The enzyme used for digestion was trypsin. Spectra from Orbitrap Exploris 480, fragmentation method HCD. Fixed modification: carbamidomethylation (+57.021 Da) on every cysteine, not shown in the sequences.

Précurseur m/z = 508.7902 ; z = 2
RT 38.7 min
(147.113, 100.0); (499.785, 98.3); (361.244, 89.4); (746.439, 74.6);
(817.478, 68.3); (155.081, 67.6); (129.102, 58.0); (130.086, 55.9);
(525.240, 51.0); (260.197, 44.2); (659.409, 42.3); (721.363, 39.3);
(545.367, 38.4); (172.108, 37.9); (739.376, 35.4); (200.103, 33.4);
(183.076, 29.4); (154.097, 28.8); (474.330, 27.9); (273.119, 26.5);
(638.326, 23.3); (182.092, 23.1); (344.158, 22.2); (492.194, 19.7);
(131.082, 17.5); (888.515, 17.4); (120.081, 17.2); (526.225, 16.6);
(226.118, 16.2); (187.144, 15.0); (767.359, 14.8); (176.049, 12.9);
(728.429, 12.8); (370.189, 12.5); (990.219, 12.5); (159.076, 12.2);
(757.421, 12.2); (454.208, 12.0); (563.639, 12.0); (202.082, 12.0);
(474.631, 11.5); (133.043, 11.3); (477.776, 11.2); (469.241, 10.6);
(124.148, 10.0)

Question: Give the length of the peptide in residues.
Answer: 10 amino acid residues.

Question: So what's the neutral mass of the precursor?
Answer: 1015.566 Da, the result of (m/z minus 1.00728) times 2.

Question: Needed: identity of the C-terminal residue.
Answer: Lysine, symbol K.

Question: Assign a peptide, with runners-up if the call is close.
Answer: QAASNAITLK
Conf.: 0.99

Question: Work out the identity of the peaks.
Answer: y1 at 147.113 | y2 at 260.197 | y3 at 361.244 | y4 at 474.330 | y5 at 545.367 | y6 at 659.409 | y7 at 746.439 | y8 at 817.478 | y9 at 888.515 | b2 at 200.103 | y1-H2O at 129.102 | y1-NH3 at 130.086 | y7-H2O at 728.429 | b2-H2O at 182.092 | b2-NH3 at 183.076 | b5-H2O at 454.208 | b6-H2O at 525.240 | b6-NH3 at 526.225 | b7-H2O at 638.326 | b8-H2O at 739.376 | a2 at 172.108 | parent-H2O^2+ at 499.785 | internal AS-CO at 131.082 | internal AS at 159.076 | internal SN at 202.082 | internal ASN at 273.119 | internal AASN at 344.158

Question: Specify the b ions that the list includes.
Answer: b2.

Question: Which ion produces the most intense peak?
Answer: What appears at m/z 147.113 is y1, namely the last residue (K), charge 1+.